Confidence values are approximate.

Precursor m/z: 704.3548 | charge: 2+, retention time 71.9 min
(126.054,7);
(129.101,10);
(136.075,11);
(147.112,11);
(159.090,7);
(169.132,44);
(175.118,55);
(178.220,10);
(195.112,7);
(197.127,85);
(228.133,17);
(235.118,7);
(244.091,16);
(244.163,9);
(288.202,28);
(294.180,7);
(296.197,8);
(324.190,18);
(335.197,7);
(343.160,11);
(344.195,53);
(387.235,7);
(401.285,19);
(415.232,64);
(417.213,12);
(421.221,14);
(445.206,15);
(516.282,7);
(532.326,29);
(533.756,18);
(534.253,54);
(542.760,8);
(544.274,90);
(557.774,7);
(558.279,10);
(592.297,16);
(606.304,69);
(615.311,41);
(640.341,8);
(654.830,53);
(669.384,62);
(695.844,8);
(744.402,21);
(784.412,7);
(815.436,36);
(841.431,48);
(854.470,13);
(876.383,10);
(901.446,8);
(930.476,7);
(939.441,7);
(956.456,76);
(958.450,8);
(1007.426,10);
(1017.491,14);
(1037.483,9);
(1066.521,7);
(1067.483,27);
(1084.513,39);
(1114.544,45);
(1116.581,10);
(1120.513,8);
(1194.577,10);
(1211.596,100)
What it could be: {"[Glu->pyro-Glu]-EIVQDGDHMIIR": "75%"}
Fragment assignments:
m/z 197.127: a(2)
m/z 956.456: y(8)
m/z 669.384: y(5)
m/z 175.118: y(1)
m/z 534.253: y(9)-NH3++
m/z 841.431: y(7)
m/z 1084.513: y(9)
m/z 532.326: y(4)
m/z 288.202: y(2)
m/z 1067.483: y(9)-NH3
m/z 401.285: y(3)
m/z 324.190: b(3)
m/z 533.756: y(9)-H2O++
m/z 228.133: internal VQ
m/z 244.091: internal QD
m/z 592.297: y(10)++
m/z 421.221: y(7)++
m/z 343.160: internal VQD
m/z 1007.426: b(9)
m/z 876.383: b(8)
m/z 542.760: y(9)++
m/z 296.197: a(3)
m/z 695.844: parent-NH3++
m/z 1120.513: b(10)
m/z 784.412: y(6)
m/z 939.441: y(8)-NH3
m/z 1066.521: y(9)-H2O

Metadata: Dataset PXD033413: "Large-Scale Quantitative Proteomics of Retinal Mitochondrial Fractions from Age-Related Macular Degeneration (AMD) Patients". The sample was sourced from Homo sapiens. Conditions of this sample: material: retinal pigment epithelium, organelle-enriched fraction; clinical group: early AMD (Minnesota Grading System stage 2). Peptides were generated by digestion with trypsin. The data come from Orbitrap Fusion Lumos.